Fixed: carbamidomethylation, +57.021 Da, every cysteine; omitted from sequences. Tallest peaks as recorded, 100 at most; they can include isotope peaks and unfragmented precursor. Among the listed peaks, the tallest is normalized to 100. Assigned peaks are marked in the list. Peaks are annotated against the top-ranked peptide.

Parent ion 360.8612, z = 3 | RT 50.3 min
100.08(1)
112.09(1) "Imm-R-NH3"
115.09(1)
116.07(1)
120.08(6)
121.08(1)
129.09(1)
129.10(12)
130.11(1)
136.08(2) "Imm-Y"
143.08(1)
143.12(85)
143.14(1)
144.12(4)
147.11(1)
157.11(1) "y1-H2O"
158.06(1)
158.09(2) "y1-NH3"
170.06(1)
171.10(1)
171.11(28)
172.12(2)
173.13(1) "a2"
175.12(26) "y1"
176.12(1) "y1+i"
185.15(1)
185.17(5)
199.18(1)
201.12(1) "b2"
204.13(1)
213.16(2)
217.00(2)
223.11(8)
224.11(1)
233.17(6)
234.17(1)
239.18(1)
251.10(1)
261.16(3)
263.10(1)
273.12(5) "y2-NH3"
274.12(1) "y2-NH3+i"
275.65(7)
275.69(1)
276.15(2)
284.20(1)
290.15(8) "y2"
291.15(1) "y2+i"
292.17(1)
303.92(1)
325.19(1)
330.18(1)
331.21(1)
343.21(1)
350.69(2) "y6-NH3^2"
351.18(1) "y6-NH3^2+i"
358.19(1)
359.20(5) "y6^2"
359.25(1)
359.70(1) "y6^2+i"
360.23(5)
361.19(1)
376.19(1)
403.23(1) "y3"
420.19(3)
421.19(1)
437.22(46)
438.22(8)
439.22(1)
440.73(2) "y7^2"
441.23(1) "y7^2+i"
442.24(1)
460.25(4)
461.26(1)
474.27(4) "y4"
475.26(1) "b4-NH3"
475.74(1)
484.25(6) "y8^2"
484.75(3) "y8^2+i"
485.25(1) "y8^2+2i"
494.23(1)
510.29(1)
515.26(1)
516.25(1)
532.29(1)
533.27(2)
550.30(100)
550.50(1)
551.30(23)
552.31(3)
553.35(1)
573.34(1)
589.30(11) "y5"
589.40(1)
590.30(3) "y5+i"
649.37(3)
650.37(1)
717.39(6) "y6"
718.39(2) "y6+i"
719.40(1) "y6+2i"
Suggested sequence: ISYKDALDR
Confidence: very high
Mods: none | Elemental formula: C47H77N13O16 | Matched intensity: 20% | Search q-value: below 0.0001 | From protein: Plectin (Plec, Q9QXS1) | Taxon: Mus musculus | Neutral mass: 1079.562 Da | Residues whose order the peaks leave open: none

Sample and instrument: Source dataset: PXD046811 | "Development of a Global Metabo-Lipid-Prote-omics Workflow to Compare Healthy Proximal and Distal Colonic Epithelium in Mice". The analysed material came from Mus musculus. Experimental condition: genotype: wild type; health: healthy. The digesting enzyme was trypsin. Fragment spectra were generated by HCD and measured on Q Exactive HF-X.